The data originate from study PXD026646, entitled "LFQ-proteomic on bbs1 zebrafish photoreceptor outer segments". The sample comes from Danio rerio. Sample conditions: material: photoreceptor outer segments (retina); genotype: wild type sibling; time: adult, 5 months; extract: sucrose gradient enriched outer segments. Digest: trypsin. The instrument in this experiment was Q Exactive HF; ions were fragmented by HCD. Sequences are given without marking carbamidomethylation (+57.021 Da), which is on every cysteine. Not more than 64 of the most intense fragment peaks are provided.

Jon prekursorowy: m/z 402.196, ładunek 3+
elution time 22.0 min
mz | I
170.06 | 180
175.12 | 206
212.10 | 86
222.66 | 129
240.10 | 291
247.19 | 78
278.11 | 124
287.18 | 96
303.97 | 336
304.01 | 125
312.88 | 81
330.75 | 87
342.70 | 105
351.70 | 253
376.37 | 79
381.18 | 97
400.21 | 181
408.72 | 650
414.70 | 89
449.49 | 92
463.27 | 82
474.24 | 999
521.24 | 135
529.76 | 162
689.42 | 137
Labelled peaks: 175.12 = y1 | 222.66 = y3²⁺ | 240.10 = b2-H2O | 287.18 = y4²⁺ | 342.70 = y5-H2O²⁺ | 351.70 = y5²⁺ | 400.21 = y6-NH3²⁺ | 408.72 = y6²⁺ | 474.24 = y7²⁺ | 529.76 = y8-NH3²⁺
Proposed peptide: EQMNEELRR, probability 0.99
Modifications: none; Monoisotopic mass: 1203.5666 Da; Intensity explained: 63%; Bonds covered: 6 of 8; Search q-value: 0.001; Order taken from the database: E1-Q2, L7-R8